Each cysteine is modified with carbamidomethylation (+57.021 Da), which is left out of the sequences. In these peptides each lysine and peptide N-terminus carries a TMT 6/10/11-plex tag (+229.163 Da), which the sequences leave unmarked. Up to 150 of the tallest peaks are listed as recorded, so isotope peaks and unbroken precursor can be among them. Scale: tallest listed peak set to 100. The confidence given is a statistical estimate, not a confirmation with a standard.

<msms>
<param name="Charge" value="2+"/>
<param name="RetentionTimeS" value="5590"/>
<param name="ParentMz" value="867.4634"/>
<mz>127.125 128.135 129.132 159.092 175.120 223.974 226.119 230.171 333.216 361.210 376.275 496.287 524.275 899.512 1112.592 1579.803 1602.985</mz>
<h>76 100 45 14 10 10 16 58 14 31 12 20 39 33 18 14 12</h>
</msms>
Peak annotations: 127.125 = reporter ion; 128.135 = reporter ion; 129.132 = reporter ion; 159.092 = imm. W; 175.120 = y1; 226.119 = internal-PQ; 230.171 = intact tag; 333.216 = a1; 361.210 = b1; 496.287 = a2; 524.275 = b2; 899.512 = y7
Call: MYVPDSLWPQIR 90%
PTMs: only the fixed ones | Chemical formula: C78[13C]4H125N18[15N]O20S | Error: -2.9 ppm | Matched intensity: 87% | Protein match: Delta-1-pyrroline-5-carboxylate dehydrogenase, mitochondrial (aldh4a1, Q7SY23) | Measured neutral mass: 1732.912 Da | Residues whose order the peaks leave open: V3-D5, S6-I11

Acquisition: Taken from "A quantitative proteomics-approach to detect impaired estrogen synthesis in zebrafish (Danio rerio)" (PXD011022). Sample from Danio rerio. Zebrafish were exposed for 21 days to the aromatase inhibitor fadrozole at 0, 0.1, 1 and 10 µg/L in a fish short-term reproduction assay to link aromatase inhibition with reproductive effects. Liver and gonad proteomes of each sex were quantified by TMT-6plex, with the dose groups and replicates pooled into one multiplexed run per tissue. The sample: material: liver; time: 21 days exposure. Enzyme: trypsin. MS used: Q Exactive.